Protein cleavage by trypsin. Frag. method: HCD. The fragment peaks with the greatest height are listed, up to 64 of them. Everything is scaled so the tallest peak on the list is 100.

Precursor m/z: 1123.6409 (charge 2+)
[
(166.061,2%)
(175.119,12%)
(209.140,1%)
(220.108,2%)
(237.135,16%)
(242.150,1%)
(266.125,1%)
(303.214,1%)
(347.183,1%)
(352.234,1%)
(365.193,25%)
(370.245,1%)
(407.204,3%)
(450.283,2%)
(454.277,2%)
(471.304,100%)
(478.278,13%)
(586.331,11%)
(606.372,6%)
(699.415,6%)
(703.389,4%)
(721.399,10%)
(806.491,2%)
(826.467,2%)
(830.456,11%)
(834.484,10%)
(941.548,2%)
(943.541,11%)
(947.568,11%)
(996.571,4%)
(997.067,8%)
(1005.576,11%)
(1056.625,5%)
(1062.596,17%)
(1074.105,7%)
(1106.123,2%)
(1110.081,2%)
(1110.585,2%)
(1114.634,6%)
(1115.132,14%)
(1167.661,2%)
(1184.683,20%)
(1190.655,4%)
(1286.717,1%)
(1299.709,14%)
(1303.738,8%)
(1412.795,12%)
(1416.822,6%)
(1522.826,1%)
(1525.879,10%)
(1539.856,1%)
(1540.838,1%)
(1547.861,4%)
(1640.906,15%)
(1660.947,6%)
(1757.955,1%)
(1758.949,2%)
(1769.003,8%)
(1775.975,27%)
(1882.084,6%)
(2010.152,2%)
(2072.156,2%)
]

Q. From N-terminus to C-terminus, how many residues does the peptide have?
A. 19 amino acid residues.

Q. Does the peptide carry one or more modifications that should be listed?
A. No.

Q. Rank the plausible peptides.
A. VHQLKDLLDQILMLDPAKR (99%)

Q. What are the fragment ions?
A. y1 (175.119), a2 (209.140), b2 (237.135), internal QL (242.150), internal HQ (266.125), y2 (303.214), b3-H2O (347.183), b3 (365.193), internal QLK (370.245), a4 (450.283), y4-NH3 (454.277), y4 (471.304), b4 (478.278), y5 (586.331), b5 (606.372), y6 (699.415), b6-H2O (703.389), b6 (721.399), a7 (806.491), y7 (830.456), b7 (834.484), y16++ (941.548), y8 (943.541), b8 (947.568), y17-H2O++ (996.571), y17-NH3++ (997.067), y17++ (1005.576), y9 (1056.625), b9 (1062.596), y18++ (1074.105), precursor-H2O++ (1114.634), precursor-NH3++ (1115.132), y10-NH3 (1167.661), y10 (1184.683), b10 (1190.655), b11-NH3 (1286.717), y11 (1299.709), b11 (1303.738), y12 (1412.795), b12 (1416.822), y13 (1525.879), b13 (1547.861), y14 (1640.906), b14 (1660.947), b15-H2O (1757.955), b15-NH3 (1758.949), y15 (1769.003), b15 (1775.975), y16 (1882.084), y17 (2010.152), b18 (2072.156)

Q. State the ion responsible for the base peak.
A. That's y4 at m/z 471.304, in other words the last 4 residues (PAKR), charge 1+.

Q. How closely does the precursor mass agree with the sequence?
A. The m/z should be 1123.6381 in theory, so the error is +2.5 ppm.

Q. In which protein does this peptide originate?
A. Serine/threonine-protein kinase PRP4 homolog (PRP4K, Q13523), residues 973 to 991.